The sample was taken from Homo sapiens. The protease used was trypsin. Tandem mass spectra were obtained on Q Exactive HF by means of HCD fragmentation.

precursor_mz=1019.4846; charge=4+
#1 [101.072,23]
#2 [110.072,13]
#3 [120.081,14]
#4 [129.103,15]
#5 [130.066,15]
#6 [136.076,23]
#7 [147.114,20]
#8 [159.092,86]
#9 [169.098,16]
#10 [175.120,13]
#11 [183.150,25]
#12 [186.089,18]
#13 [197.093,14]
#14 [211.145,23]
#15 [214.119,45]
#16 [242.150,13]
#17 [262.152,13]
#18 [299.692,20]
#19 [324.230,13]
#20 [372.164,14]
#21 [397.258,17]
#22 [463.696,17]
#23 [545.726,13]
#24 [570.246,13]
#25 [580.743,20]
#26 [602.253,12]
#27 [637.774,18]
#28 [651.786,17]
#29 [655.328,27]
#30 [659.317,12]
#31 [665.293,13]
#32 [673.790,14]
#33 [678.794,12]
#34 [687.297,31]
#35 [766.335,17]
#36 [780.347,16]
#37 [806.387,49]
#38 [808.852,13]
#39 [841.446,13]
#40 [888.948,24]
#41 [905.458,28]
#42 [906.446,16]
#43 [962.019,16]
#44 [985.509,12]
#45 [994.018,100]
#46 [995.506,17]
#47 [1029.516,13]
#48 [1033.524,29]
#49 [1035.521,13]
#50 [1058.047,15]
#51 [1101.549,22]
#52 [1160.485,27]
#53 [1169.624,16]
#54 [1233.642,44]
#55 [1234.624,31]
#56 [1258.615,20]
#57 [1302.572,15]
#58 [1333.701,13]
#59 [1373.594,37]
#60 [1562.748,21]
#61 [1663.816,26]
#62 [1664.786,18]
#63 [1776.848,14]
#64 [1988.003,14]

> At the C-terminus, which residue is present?
K (lysine).

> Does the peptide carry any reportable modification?
Yes, this peptide carries oxidation on M10 and oxidation on M32.

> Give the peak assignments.
994.018 y17++; 159.092 Imm-W; 806.387 y6; 214.119 b2; 1233.642 y10; 1373.594 b12; 687.297 b12++; 1033.524 y8; 905.458 y7; 655.328 int. PILTDD; 1663.816 y14; 183.150 int. PI-CO; 888.948 y15++; 211.145 int. PI; 136.076 Imm-Y; 101.072 Imm-Q; 1101.549 y20++; 1562.748 y13; 147.114 y1; 1258.615 y23++; 186.089 int. GQ; 397.258 y3; 651.786 b11++; 962.019 y17-CH4SO++; 169.098 int. AP; 780.347 b13++; 1058.047 y19++; 1302.572 b11; 129.103 y1-H2O; 197.093 b2-NH3; 120.081 Imm-F; 324.230 int. PIL; 808.852 b14++; 242.150 int. LQ; 570.246 b10++; 110.072 Imm-H; 1029.516 y18++; 659.317 y5; 678.794 b12-NH3++; 985.509 y17-NH3++

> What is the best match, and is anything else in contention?
VNPSQTHNNM[Oxidation]YAWGQESGAPILTDDVSLQVFM[Oxidation]DHLK (very strong, 99%)

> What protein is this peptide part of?
Protein transport protein Sec23A (SEC23A, Q15436), residues 722 to 757.

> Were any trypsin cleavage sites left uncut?
There are none.

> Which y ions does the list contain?
y1, y3, y5, y6, y7, y8, y10, y13, y14, y15, y17, y18, y19, y20 and y23.